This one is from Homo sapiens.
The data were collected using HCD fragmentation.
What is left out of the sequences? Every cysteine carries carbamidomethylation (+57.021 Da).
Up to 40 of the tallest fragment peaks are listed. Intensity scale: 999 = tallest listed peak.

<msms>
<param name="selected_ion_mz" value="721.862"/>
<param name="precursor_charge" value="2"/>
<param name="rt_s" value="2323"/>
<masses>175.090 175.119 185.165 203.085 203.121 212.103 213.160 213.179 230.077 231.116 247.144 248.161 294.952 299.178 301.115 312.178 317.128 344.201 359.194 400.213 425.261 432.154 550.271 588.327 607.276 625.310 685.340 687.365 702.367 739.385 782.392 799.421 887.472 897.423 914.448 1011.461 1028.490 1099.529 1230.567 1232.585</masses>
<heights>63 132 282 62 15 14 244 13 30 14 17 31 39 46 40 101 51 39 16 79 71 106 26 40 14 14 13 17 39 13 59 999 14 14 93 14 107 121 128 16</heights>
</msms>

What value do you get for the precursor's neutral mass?
It comes to 1441.709 Da, via (m/z − 1.00728) × 2.

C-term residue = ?
R = arginine.

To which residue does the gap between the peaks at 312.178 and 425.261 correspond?
The match is leucine or isoleucine (L/I): gap 113.083, residue mass 113.084.

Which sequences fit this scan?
{"LVMANDPNYLHR": 0.99}

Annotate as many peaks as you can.
| m/z | ion |
|---|---|
| 175.119 | y1+ +R |
| 312.178 | y2+ +H |
| 425.261 | y3+ +L |
| 588.327 | y4+ +Y |
| 702.367 | y5+ +N |
| 799.421 | y6+ +P |
| 400.213 | y6++ |
| 914.448 | y7+ +D |
| 1028.490 | y8+ +N |
| 1099.529 | y9+ +A |
| 550.271 | y9++ |
| 1230.567 | y10+ +M |
| 213.160 | b2+ +LV |
| 344.201 | b3+ +M |
| 685.340 | y5-NH3+ |
| 782.392 | y6-NH3+ |
| 897.423 | y7-NH3+ |
| 1011.461 | y8-NH3+ |
| 607.276 | y10-NH3++ |
| 185.165 | a2+ |
| 175.090 | MA-CO internal |
| 203.085 | MA internal |
| 203.121 | VM-CO internal |
| 212.103 | PN internal |
| 230.077 | ND internal |
| 231.116 | VM internal |
| 301.115 | AND internal |
| 317.128 | MAN internal |
| 432.154 | MAND internal |
| 625.310 | PNYLH internal |

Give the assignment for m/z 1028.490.
At m/z 1028.490 the ion is y8+, which denotes the last 8 residues (NDPNYLHR), charge 1+.